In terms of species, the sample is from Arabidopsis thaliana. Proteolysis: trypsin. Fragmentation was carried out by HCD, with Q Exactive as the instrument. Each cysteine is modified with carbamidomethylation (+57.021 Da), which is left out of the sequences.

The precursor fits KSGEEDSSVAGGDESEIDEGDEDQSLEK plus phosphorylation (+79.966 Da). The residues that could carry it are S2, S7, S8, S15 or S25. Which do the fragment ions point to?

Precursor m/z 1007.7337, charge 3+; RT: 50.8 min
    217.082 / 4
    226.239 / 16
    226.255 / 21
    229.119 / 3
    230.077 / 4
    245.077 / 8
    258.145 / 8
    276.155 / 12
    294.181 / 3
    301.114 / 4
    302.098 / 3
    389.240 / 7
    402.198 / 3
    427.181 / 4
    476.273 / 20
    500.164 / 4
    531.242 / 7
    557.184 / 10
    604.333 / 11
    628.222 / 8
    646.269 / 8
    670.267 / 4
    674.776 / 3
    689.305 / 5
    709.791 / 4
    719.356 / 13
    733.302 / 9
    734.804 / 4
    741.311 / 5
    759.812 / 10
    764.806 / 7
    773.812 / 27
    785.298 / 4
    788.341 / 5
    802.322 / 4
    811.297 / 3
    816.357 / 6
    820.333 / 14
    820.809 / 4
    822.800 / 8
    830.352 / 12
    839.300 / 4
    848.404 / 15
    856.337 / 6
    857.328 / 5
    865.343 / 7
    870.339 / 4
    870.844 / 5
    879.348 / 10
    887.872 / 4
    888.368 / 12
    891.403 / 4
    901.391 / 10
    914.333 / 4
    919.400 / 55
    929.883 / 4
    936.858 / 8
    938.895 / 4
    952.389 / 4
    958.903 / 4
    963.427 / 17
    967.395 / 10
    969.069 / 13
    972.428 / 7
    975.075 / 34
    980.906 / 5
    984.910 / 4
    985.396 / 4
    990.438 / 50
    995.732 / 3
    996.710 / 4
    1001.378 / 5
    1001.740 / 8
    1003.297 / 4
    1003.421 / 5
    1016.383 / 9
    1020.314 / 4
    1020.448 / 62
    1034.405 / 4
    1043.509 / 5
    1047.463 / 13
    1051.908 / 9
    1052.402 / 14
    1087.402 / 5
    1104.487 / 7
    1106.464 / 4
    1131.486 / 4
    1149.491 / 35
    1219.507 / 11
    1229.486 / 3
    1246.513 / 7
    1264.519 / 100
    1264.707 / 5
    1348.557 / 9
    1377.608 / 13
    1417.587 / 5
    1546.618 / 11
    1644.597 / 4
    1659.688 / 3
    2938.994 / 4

Site: S15. Peptide: KSGEEDSSVAGGDES(+79.97)EIDEGDEDQSLEK. The evidence from b8 at 820.333, b9 at 919.400 and b10 at 990.438 fits S15 and not S8. For b8 at 820.333, b9 at 919.400 and b10 at 990.438, S15 gives a match and placement on S7 gives none. The site that agrees with y9 at 1020.448, y10 at 1149.491 and y11 at 1264.519 is S15 and not S25.

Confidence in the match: 99%
Matched peaks:
217.082	int ED-28
229.119	int ID
230.077	int GGD
245.077	int ED
258.145	y2-18
276.155	y2
301.114	int AGGD
302.098	int GDE
389.240	y3
402.198	b4
476.273	y4
531.242	b5
604.333	y5
646.269	b6
674.776	b14^2+
689.305	y12^2+
719.356	y6
733.302	b7
773.812	b16-98^2+
788.341	y14-98^2+
802.322	b8-18
820.333	b8
822.800	b16^2+
830.352	b17-98^2+
848.404	y7
870.339	b17-18^2+
870.844	b17-18^2+ iso1
879.348	b17^2+
887.872	b18-98^2+
891.403	a9
901.391	b9-18
919.400	b9
936.858	b18^2+
952.389	b19-98^2+
963.427	y8
967.395	y18-98^2+
972.428	b10-18
975.075	prec-98^3+
980.906	b20-98^2+
990.438	b10
1001.378	b19^2+
1001.740	prec-18^3+
1003.421	y9-17
1016.383	y18^2+
1020.448	y9
1047.463	b11
1051.908	y19^2+
1052.402	y19^2+ iso1
1087.402	b21^2+
1104.487	b12
1131.486	y10-18
1149.491	y10
1219.507	b13
1246.513	y11-18
1264.519	y11
1348.557	b14
1377.608	y12
1417.587	b15-98
1546.618	b16-98
1644.597	b16
1659.688	b17-98